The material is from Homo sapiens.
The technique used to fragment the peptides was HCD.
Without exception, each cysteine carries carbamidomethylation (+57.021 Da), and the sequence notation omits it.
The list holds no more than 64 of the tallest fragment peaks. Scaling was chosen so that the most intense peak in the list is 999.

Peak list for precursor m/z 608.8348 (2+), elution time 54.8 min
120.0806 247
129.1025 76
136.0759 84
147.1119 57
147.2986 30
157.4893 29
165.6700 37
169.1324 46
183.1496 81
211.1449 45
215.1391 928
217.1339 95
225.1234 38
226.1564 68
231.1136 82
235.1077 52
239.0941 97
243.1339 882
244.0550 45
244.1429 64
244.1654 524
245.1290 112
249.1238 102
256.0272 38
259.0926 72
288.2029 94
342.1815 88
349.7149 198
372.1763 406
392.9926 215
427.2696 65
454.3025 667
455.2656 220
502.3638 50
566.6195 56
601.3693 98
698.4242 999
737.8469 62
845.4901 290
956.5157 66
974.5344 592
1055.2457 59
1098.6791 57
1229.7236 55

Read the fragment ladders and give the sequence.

Precursor neutral mass is 1215.655 Da (m/z 608.8348, charge state 2+).

The y ions, taken from the C-terminus, build up from water plus a proton (19.018):
y1 147.1119: +128.0941 = K
y2 244.1654: +97.0535 = P
y4 454.3025: +210.1371 = a gap that may be L/I + P (this step gives no order)
y5 601.3693: +147.0668 = F
y6 698.4242: +97.0549 = P
y7 845.4901: +147.0659 = F
y8 974.5344: +129.0443 = E
Gap between the last y ion and the whole peptide (MH+): 242.13 = a gap that may be E + L/I, or K + N (this step gives no order)

Reading the b ions from the N-terminus, with a proton (1.007) as the start:
b2 243.1339: +242.1266 = a gap that may be E + L/I, or K + N (this step gives no order)
b3 372.1763: +129.0424 = E

Reading, N- to C-terminus: [242.1266 Da]EFPF[210.1371 Da]PK (unresolved stretches are given as masses).

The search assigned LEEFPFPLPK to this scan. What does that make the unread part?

242.1266: LE, 242.127 by calculation
210.1371: PL, 210.137 by calculation
Total: 1215.654 Da calculated, 1215.655 Da from the precursor.

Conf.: high
Ion assignments:
- 147.11: y1
- 244.17: y2
- 454.30: y4
- 601.37: y5
- 698.42: y6
- 349.71: y6 2+
- 845.49: y7
- 974.53: y8
- 243.13: b2
- 372.18: b3
- 129.10: y1-H2O
- 226.16: y2-H2O
- 956.52: y8-H2O
- 225.12: b2-H2O
- 215.14: a2
- 183.15: internal-PL-CO
- 211.14: internal-PL
- 217.13: internal-FP-CO
- 245.13: internal-FP
- 259.09: internal-EE
- 342.18: internal-PFP
- 455.27: internal-PFPL
- 120.08: Imm-F